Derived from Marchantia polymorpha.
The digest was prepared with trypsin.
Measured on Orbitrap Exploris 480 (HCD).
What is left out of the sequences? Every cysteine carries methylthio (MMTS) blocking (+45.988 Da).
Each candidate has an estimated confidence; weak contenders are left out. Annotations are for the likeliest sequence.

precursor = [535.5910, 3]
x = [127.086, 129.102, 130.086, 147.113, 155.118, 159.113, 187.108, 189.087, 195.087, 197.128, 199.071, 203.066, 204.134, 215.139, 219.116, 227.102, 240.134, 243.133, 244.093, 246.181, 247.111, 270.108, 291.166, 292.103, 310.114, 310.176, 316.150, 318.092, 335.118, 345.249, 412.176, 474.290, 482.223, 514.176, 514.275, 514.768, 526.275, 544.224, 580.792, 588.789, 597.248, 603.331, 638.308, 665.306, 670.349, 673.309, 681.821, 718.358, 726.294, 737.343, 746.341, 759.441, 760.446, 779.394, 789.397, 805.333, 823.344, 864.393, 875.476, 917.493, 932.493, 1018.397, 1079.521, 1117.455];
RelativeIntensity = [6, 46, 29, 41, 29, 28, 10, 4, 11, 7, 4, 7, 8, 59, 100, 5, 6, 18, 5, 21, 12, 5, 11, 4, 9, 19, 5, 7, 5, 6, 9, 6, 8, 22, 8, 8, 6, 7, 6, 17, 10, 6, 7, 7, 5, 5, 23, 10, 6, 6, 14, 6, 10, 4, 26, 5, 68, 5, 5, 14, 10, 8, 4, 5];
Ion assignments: 129.102 [y1-H2O], 130.086 [y1-NH3], 147.113 [y1], 215.139 [a2], 243.133 [b2], 246.181 [y2], 318.092 [internal SDD], 345.249 [y3], 474.290 [y4], 514.275 [y9-H2O^2], 514.768 [y9-NH3^2], 580.792 [y10^2], 603.331 [y5], 638.308 [y11^2], 673.309 [y12-NH3^2], 681.821 [y12^2], 718.358 [y6], 737.343 [y13-H2O^2], 746.341 [y13^2], 789.397 [y7], 917.493 [y8]
Match: LESDDQKADEEVVK 99%
PTMs: none; Molecular formula: C66H109N17O29; Monoisotopic mass: 1603.7577 Da; Precursor error: -4.1 ppm; Intensity explained: 41%; Bond coverage: 12 of 13; Neutral mass: 1603.751 Da
Probable co-eluting peptide: M[Oxidation]VPEDGDYK, 2+, precursor 535.23. Ions: 247.111 [b2], 310.176 [y2], 482.223 [y4], 597.248 [y5], 726.294 [y6], 823.344 [y7]